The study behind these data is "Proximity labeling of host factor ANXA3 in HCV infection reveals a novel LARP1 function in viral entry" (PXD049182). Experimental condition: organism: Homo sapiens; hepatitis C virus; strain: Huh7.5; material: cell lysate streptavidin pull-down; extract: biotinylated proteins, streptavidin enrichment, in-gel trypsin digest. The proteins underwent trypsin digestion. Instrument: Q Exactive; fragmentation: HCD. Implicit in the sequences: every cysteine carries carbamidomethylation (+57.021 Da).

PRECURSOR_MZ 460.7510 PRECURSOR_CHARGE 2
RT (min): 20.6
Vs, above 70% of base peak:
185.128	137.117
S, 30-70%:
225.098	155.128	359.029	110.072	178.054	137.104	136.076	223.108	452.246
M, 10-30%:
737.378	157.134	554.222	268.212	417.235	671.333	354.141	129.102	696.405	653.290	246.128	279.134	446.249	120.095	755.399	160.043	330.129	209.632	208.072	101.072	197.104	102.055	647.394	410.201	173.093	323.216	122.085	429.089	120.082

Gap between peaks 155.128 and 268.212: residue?
Peak-to-peak difference 113.084; matches leucine or isoleucine (L/I), residue mass 113.084.

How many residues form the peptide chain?
Residue count: 8.

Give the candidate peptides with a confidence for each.
SHEAEVLK[Label:13C(6)15N(2)]
Confidence: confident

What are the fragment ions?
imm. E 102.055
imm. H 110.072
y1-H2O 137.117
y1 155.128
a2 197.104
b2 225.098
y2 268.212
int EAE 330.129
b3 354.141
y7 2+ 417.235
b5 554.222
b6 653.290
y6 696.405

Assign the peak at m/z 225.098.
m/z 225.098 is due to b2, that is, the first 2 residues (SH), charge 1+.

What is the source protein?
Stathmin (STMN1, P16949, Homo sapiens), residues 63 to 70.

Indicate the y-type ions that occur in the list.
y1, y2, y6 and y7.

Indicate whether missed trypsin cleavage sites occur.
None present.